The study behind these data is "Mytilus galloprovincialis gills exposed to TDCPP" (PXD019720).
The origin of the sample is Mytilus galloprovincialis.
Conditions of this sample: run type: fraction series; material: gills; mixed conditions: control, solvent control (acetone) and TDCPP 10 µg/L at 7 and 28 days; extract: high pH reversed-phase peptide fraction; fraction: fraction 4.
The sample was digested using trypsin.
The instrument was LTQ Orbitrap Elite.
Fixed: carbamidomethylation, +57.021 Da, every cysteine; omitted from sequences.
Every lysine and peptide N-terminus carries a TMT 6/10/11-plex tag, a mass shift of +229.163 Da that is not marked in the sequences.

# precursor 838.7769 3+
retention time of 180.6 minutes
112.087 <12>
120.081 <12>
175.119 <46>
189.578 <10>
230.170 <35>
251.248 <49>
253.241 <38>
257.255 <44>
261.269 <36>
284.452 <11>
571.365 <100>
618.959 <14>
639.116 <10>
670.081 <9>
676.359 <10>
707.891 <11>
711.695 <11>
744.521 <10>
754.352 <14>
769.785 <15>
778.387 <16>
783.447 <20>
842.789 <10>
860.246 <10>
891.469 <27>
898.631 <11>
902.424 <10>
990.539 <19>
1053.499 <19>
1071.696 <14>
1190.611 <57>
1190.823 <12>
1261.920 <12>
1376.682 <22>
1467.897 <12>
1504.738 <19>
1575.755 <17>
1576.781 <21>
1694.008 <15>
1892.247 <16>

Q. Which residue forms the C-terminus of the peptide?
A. Arginine (R)

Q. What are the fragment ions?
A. 175.119 (y1), 778.387 (y7), 891.469 (y8), 990.539 (y9), 1190.611 (y11), 1376.682 (y13), 1504.738 (y14), 571.365 (b3), 783.447 (b5), 112.087 (imm(R-NH3)), 120.081 (imm(F)), 230.170 (whole tag)

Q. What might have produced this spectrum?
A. LIDPDRAQADAEVLFNAGVDR
Reliability: very strong

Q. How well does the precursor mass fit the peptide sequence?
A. Since the calculated m/z is 838.7765, the error works out to +0.5 ppm.

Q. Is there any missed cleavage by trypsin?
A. The count is 1, after R6.